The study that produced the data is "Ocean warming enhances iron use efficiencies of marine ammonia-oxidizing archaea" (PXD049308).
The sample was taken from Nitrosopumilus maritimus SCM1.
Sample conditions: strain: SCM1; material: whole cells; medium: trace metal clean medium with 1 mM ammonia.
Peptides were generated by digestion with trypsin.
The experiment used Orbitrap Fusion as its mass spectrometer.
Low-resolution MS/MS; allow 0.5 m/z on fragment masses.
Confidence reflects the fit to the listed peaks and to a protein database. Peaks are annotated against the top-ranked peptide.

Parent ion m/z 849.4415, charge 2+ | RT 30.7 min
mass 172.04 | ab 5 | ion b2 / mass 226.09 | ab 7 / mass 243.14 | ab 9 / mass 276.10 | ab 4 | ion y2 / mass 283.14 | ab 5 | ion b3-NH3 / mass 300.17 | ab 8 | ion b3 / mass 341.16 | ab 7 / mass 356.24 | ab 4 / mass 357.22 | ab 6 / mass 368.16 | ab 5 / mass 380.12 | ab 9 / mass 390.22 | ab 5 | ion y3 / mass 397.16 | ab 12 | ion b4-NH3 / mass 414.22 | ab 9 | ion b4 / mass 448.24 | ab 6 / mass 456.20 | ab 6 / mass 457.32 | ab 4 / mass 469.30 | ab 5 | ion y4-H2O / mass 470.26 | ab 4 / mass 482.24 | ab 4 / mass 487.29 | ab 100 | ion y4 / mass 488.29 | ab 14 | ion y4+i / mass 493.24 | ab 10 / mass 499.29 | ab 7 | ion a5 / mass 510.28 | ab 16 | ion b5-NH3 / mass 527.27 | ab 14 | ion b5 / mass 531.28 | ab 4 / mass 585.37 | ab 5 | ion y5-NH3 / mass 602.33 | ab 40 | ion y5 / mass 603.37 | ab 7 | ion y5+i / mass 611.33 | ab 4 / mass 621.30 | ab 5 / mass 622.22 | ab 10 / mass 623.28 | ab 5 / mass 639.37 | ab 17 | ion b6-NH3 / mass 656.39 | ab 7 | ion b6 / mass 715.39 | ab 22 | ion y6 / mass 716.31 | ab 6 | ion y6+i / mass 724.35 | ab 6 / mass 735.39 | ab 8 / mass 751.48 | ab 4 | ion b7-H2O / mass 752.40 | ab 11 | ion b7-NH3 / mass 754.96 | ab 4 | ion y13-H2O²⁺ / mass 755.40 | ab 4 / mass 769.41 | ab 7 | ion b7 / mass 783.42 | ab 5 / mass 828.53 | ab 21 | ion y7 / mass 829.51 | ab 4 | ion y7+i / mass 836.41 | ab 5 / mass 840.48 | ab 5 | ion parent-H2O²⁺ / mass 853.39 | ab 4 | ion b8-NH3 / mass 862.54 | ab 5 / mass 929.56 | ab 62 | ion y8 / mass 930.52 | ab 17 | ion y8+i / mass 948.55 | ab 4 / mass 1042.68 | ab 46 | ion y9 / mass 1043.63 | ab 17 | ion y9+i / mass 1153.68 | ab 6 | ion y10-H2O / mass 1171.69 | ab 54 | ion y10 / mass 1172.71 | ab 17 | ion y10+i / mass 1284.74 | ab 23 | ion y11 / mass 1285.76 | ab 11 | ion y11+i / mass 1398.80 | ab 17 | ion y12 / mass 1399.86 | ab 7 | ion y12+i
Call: GNQNLEITLIDPNEK (prob. 99%)
Mods: none | Monoisotopic mass: 1696.8632 Da | Bond coverage: 12 of 14 | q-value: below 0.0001 | Protein match: Uncharacterized protein (Nmar_1328, A9A2I5) | Position in protein: 137-151 | Observed mass: 1696.868 Da | Stretches of unproven order: G1-N2, E14-K15